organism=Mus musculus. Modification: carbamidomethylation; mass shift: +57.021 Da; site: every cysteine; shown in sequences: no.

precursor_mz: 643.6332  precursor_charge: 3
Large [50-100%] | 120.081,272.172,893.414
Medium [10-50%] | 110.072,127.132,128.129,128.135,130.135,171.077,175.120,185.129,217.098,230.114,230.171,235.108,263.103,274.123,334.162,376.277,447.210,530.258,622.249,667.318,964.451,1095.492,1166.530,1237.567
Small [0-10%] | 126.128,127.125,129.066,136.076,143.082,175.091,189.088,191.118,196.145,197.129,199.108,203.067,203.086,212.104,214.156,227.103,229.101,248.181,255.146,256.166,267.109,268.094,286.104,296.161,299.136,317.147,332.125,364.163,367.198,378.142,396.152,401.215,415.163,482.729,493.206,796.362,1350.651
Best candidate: FN[Deamidated]STQIAAMAPEHEEPR
Reliability: firm, 99%
Could also be: none in contention
Modified residues: deamidation on N2
Formula: C82H125N23O29S
Theoretical neutral mass: 1927.8734 Da
Intensity explained: 76%
Bond coverage: 13 of 16
Protein's organism: Mus musculus
Measured neutral mass: 1927.878 Da
Order taken from the database: F1-N2, S3-Q5
Peaks accounted for: 175.120: y1 | 272.172: y2 | 401.215: y3 | 530.258: y4 | 667.318: y5 | 334.162: y5^2 | 796.362: y6 | 893.414: y7 | 447.210: y7^2 | 964.451: y8 | 482.729: y8^2 | 1095.492: y9 | 1166.530: y10 | 1237.567: y11 | 1350.651: y12 | 263.103: b2 | 255.146: y2-NH3 | 332.125: b3-H2O | 235.108: a2 | 143.082: int. AA | 171.077: int. ST-H2O | 175.091: int. AM-CO | 185.129: int. IA | 189.088: int. ST | 199.108: int. PE-CO | 203.067: int. N[Deamidated]S | 203.086: int. AM | 212.104: int. TQ-H2O | 227.103: int. PE | 230.114: int. TQ | 256.166: int. IAA | 267.109: int. EH | 274.123: int. AAM | 299.136: int. STQ-H2O | 317.147: int. STQ | 364.163: int. PEH | 378.142: int. EHE-H2O | 396.152: int. EHE | 493.206: int. PEHE | 622.249: int. PEHEE | 110.072: imm. H | 120.081: imm. F